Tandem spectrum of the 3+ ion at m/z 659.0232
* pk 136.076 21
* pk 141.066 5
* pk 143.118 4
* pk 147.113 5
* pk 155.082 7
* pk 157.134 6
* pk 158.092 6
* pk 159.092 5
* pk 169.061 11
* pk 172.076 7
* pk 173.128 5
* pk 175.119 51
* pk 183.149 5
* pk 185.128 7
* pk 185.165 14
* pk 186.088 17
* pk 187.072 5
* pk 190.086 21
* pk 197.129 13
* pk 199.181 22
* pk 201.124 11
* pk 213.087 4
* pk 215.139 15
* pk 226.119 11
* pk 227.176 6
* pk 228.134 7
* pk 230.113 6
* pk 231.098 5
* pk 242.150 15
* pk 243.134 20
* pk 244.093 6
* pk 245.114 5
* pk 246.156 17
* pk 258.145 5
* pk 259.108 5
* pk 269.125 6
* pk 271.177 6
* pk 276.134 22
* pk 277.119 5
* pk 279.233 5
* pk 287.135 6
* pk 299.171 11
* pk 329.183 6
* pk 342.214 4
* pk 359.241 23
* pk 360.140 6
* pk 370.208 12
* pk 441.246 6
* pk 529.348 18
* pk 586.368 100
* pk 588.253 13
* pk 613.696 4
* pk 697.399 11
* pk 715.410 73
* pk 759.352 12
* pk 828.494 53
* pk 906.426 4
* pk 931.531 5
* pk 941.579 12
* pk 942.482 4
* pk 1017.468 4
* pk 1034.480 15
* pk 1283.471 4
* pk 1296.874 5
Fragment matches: 175.119 = y1, 246.156 = y2, 359.241 = y3, 529.348 = y5, 586.368 = y6, 715.410 = y7, 828.494 = y8, 941.579 = y9, 287.135 = b2, 759.352 = b6, 906.426 = b7, 1034.480 = b8, 158.092 = y1-NH3, 342.214 = y3-NH3, 697.399 = y7-H2O, 269.125 = b2-H2O, 157.134 = int LA-CO, 169.061 = int EG-H2O, 185.128 = int LA, 187.072 = int EG, 197.129 = int LT-H2O, 199.181 = int IL-CO, 213.087 = int TE-H2O, 215.139 = int LT, 227.176 = int IL, 228.134 = int GGL, 231.098 = int TE, 242.150 = int QI, 243.134 = int LE, 244.093 = int EGG, 259.108 = int EF-H2O, 276.134 = int FQ, 277.119 = int EF, 360.140 = int TEE
Candidates, best first:
  [Carbamyl]-KDLTEEFQILEGGLLAR | high, 90%
Mods: carbamylation on the N-terminus | Chemical formula: C87H143N23O29 | Calculated mass: 1974.0422 Da | Share of listed intensity explained: 71% | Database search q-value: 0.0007 | Protein: DNA-directed RNA polymerase subunit beta (rpoB, A0A1Q1L9C9) | Protein positions: 958-974 | Organism: Vibrio anguillarum | Neutral mass: 1974.048 Da | Residues the ladder does not order: K1-D2, L3-E6, G13-L14

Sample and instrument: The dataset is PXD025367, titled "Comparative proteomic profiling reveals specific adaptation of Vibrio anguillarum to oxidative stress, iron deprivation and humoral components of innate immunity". Species of origin: Vibrio anguillarum. Enzyme: trypsin. Setup: Q Exactive, HCD.